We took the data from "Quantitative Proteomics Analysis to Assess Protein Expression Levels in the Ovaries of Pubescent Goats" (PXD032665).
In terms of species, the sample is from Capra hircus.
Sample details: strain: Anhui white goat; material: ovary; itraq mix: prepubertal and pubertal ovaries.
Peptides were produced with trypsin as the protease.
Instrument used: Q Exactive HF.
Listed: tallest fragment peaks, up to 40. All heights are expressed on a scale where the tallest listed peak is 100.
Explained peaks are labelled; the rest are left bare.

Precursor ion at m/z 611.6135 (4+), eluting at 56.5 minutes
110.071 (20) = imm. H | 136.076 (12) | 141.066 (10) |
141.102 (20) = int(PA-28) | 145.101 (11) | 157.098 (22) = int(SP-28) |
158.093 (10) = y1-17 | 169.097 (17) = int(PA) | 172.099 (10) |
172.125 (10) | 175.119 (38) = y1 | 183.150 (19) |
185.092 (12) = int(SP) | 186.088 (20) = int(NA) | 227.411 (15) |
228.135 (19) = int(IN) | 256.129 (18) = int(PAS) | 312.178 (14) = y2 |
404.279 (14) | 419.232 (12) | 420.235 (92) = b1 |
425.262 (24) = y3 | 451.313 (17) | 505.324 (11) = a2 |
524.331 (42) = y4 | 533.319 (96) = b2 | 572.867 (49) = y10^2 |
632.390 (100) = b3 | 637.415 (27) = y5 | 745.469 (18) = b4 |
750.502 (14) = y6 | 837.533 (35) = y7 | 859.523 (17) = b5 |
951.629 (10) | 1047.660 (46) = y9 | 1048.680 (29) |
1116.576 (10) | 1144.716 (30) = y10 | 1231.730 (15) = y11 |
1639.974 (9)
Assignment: [iTRAQ8plex]-DIVINANPASPPLSLLVLHR
Confidence: 0.99
Also possible: n/a
Chemical formula: C104[13C]7H187N30[15N]O30
Theoretical neutral mass: 2442.4265 Da
Explained intensity: 81%
Cleavages seen: 15 of 19
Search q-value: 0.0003
Order not shown by the fragments: A6-A9, P12-L13